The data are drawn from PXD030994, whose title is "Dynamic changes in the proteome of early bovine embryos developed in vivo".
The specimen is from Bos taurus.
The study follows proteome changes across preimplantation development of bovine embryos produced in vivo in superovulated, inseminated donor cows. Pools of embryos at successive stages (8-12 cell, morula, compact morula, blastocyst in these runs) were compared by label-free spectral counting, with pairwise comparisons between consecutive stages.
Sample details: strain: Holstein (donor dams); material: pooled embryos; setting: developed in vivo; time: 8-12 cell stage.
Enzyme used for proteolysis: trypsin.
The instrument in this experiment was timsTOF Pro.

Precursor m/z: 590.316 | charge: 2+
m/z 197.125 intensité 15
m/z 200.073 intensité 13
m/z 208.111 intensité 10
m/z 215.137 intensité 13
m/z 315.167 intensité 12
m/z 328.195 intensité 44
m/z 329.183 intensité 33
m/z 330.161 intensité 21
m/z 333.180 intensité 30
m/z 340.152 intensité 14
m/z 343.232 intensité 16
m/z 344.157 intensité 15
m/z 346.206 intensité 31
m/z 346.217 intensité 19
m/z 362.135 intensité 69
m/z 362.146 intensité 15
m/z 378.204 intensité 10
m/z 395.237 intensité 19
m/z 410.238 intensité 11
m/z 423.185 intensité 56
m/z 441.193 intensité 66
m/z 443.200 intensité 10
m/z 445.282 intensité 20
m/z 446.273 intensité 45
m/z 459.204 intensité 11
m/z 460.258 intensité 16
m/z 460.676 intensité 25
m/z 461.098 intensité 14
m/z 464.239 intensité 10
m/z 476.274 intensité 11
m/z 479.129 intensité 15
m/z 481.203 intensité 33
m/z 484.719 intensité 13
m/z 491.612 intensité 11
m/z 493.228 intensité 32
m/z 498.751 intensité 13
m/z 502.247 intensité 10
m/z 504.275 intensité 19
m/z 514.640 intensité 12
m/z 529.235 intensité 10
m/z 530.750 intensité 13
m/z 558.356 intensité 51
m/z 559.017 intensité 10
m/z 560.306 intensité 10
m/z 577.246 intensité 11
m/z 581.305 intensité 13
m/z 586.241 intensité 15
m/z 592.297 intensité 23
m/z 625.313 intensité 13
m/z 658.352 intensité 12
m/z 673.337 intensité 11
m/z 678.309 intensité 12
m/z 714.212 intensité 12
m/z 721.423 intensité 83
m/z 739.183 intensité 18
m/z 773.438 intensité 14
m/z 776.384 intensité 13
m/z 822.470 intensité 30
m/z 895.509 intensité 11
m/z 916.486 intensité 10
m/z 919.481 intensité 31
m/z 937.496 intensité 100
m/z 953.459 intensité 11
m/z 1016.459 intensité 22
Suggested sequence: EIDTYIVQAK, near certain
Theoretical neutral mass: 1178.6183 Da
Explained intensity: 43%
Bonds covered: 6 of 9
Protein: Receptor expression-enhancing protein 4 (REEP4, Q3ZCI8)
Location: 102-111
Taxon: Bos taurus
Residues the ladder does not order: E1-I2, Q8-K10
Marked peaks: 346.206 [y3], 445.282 [y4], 558.356 [y5], 721.423 [y6], 822.470 [y7], 937.496 [y8], 459.204 [b4], 328.195 [y3-H2O], 329.183 [y3-NH3], 919.481 [y8-H2O], 340.152 [b3-H2O], 441.193 [b4-H2O], 215.137 [a2], 330.161 [a3], 581.305 [prec-H2O^2], 378.204 [TYI internal], 493.228 [IDTY internal]